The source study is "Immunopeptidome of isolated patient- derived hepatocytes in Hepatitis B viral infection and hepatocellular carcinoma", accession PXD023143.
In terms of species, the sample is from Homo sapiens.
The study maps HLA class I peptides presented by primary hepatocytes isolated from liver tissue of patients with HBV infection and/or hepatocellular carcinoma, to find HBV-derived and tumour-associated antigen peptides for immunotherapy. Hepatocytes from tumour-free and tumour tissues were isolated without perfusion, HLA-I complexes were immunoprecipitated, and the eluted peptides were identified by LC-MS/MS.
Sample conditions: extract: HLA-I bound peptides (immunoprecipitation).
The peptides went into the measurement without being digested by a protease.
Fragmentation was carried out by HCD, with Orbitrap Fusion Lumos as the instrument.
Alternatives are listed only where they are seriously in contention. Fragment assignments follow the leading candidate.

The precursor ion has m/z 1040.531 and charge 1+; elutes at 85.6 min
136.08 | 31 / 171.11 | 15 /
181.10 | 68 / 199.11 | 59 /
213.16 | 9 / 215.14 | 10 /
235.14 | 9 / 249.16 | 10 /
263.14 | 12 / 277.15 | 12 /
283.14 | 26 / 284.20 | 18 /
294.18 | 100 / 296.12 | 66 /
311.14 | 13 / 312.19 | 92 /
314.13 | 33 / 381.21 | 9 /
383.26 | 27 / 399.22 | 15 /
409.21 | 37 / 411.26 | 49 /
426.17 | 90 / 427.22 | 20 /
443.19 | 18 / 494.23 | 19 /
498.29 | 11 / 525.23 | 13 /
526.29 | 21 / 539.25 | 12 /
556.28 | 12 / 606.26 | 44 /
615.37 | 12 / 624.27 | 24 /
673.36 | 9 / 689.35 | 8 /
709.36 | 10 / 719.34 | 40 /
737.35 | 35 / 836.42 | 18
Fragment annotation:
* 615.37 = y6
* 311.14 = b2 +YF
* 426.17 = b3 +D
* 624.27 = b5 +PT
* 737.35 = b6 +I
* 836.42 = b7 +V
* 606.26 = b5-H2O
* 719.34 = b6-H2O
* 283.14 = a2
* 709.36 = a6
* 294.18 = internal PTI-H2O
* 296.12 = internal DPT-H2O
* 312.19 = internal PTI
* 314.13 = internal DPT
* 411.26 = internal PTIV
* 427.22 = internal DPTI
* 498.29 = internal PTIVS
* 136.08 = immonium Y
Matches:
- YFDPTIVSV	99%
Formula: C50H73N9O15; Intensity explained: 63%; Backbone bonds with an ion: 5 of 8; Source protein: Emopamil-binding protein-like (EBPL, Q9BY08); Organism: Homo sapiens; Measured neutral mass: 1039.524 Da; Residues whose order the peaks leave open: Y1-F2, P4-T5, S8-V9